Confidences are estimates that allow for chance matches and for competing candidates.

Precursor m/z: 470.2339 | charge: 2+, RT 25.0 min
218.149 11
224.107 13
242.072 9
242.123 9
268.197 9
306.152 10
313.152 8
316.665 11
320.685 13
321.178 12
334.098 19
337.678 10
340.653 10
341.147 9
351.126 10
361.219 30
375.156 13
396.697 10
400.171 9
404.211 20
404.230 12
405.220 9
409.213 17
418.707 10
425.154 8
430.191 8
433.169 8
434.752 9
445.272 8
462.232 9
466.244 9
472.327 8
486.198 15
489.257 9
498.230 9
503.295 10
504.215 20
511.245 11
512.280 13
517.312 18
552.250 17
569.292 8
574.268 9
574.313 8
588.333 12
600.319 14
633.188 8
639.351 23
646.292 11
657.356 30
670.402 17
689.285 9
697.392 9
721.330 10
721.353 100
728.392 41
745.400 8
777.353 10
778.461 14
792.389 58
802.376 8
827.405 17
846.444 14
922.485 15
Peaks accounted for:
- 218.149: y2 +AK
- 404.211: y4 +DA
- 721.353: y7 +GLM[Oxidation]
- 792.389: y8 +A
- 396.697: y8++
- 657.356: y7-CH4SO
- 728.392: y8-CH4SO
Peptide candidates:
- FAGLM[Oxidation]DAAK (confidence 0.99)
Bonds covered: 4 of 8
Residues the ladder does not order: G3-M5, D6-A7, A8-K9

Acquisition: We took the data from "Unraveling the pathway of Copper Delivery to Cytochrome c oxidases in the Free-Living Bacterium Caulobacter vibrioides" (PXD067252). Sample: Caulobacter vibrioides NA1000. Sample details: strain: NA1000; material: whole cells. Proteins were proteolysed with trypsin. Instrument of acquisition: timsTOF Pro.